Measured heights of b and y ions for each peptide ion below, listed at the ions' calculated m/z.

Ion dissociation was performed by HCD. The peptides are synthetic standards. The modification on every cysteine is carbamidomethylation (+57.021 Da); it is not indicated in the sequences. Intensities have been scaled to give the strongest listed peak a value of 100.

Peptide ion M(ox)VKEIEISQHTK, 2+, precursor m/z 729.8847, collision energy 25
247.111 36 b(2)
248.160 23 y(2)
385.219 34 y(3)
504.249 44 b(4)
600.310 42 y(5)
606.308 32 b(10)++
606.833 71 y(10)++
617.333 48 b(5)
656.832 69 b(11)++
713.394 39 y(6)
746.375 16 b(6)
842.437 49 y(7)
859.459 28 b(7)
955.521 50 y(8)
1074.550 27 b(9)
1084.563 100 y(9)
1211.609 23 b(10)
1212.658 37 y(10)

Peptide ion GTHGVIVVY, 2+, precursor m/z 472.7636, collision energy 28
182.081 66 y(1)
281.150 21 y(2)
283.158 1 b(6)++
296.135 2 b(3)
332.692 4 b(7)++
353.157 4 b(4)
382.227 1 b(8)++
452.225 17 b(5)
565.309 32 b(6)
664.378 100 b(7)
763.446 37 b(8)

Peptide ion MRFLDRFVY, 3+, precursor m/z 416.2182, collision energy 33
182.081 25 y(1)
281.150 1 y(2)
288.149 8 b(2)
332.168 1 b(5)++
410.218 100 b(6)++
435.217 6 b(3)
483.753 28 b(7)++
533.287 10 b(8)++
548.301 3 b(4)
558.303 3 y(8)++
584.319 4 y(4)
663.328 13 b(5)
699.346 9 y(5)
819.429 1 b(6)
966.498 1 b(7)

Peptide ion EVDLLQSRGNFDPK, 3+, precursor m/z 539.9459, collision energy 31
147.113 6 y(1)
229.118 6 b(2)
244.166 100 y(2)
344.145 2 b(3)
359.193 1 y(3)
457.229 1 b(4)
460.733 4 y(8)++
524.762 15 y(9)++
581.304 23 y(10)++
637.846 7 y(11)++
695.360 21 y(12)++
744.894 1 y(13)++
920.458 2 y(8)
1048.517 1 y(9)